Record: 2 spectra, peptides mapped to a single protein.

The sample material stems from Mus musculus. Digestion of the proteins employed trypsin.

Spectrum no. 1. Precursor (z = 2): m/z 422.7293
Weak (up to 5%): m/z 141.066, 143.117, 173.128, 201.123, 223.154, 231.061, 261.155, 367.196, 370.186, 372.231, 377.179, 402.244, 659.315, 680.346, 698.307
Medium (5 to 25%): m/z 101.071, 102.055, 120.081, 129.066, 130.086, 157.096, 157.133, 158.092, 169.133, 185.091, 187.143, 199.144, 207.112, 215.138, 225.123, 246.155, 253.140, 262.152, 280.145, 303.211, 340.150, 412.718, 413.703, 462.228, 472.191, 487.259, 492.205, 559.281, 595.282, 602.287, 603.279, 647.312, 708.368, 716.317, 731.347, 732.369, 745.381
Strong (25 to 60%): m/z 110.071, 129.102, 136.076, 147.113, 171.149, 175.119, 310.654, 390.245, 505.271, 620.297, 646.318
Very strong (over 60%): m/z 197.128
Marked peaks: y1 175.119, y2 246.155, y4 462.228, y5 559.281, y5++ 280.145, y6 646.318, y7 745.381, b2 199.144, y1-NH3 158.092, a2 171.149, imm. E 102.055
Putative IDs:
- VVSPSEAR | 0.99

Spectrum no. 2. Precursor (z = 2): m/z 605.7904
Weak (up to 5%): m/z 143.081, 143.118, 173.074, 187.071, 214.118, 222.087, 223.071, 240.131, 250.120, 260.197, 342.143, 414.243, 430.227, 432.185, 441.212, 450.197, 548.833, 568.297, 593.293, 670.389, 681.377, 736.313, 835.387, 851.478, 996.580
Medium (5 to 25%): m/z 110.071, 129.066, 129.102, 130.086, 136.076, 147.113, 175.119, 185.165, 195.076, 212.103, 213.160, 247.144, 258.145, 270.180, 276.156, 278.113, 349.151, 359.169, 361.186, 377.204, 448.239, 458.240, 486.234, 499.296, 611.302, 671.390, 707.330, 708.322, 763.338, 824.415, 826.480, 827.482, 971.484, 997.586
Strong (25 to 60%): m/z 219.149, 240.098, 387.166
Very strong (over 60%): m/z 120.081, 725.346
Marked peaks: y1 147.113, y2 276.156, y3 377.204, y4 448.239, y5 611.302, y6 725.346, y7 824.415, y8 971.484, b2 240.098, b3 387.166, b4 486.234, b6 763.338, y1-H2O 129.102, y1-NH3 130.086, y2-H2O 258.145, y4-H2O 430.227, y5-H2O 593.293, y6-H2O 707.330, y6-NH3 708.322, b2-H2O 222.087, b2-NH3 223.071, a2 212.103, a3 359.169, a4 458.240, internal VN 214.118, internal FV-CO 219.149, internal FV 247.144, internal NY-CO 250.120, internal NY 278.113, internal NYA 349.151, internal FVN 361.186, internal NYAT 450.197, imm. F 120.081, imm. Y 136.076
Putative IDs:
- (-17.03)-QQFVNYATEK | 0.99

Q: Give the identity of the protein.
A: Mitofusin-1 (Mfn1, Q811U4).

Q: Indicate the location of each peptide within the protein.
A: VVSPSEAR (270-277), QQFVNYATEK (644-653).

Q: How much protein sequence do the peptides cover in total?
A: The sequence coverage is 18 of 741 residues, equal to 2%.